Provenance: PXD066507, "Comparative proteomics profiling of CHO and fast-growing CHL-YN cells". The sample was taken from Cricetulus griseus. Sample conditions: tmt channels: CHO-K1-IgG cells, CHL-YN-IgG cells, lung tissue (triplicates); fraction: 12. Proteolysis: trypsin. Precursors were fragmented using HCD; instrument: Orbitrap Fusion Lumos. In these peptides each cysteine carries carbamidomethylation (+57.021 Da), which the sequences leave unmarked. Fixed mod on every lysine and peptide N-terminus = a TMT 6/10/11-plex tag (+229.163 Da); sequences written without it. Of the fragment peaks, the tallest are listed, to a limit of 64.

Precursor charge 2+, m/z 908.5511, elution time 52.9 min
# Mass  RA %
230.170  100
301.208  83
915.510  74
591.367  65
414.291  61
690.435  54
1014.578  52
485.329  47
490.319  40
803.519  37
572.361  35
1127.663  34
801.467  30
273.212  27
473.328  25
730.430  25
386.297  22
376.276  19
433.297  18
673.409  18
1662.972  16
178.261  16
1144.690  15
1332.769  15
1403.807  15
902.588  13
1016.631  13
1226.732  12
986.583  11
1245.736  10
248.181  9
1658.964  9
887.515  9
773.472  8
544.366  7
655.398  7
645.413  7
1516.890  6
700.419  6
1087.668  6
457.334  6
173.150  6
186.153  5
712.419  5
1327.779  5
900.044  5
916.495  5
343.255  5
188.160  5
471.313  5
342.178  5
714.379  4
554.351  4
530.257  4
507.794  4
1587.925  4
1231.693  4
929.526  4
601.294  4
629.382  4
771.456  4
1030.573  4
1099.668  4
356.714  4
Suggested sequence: LQTQASATVTIPK (90%)
Elemental formula: C75[13C]8H144N18[15N]2O24
Calculated monoisotopic mass: 1815.0871 Da
Bond coverage: 9 of 12
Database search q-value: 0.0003
Protein: Vigilin (Hdlbp, G3H4V0)
Protein's organism: Cricetulus griseus
Observed mass: 1815.088 Da
Matched peaks:
m/z 230.170: intact tag
m/z 343.255: b1
m/z 376.276: y1
m/z 471.313: b2
m/z 473.328: y2
m/z 544.366: a3
m/z 554.351: b3-H2O
m/z 572.361: b3
m/z 700.419: b4
m/z 771.456: b5
m/z 900.044: p-NH3^2
m/z 929.526: b7
m/z 1030.573: b8
m/z 1226.732: y10-H2O
m/z 1327.779: y11-H2O
Another precursor seems to contribute: AIASTGANVIVTGGK (2+, m/z 909.05): b2 414.291, y2 433.297, b3 485.329, y3 490.319, y4 591.367, b5 673.409, y5 690.435, b6 730.430, b7 801.467, y6 803.519, y7 902.588, b8 915.510, b9 1014.578, y8 1016.631, y9 1087.668, b10 1127.663, y10 1144.690, y11 1245.736, y12 1332.769, y13 1403.807, y14 1516.890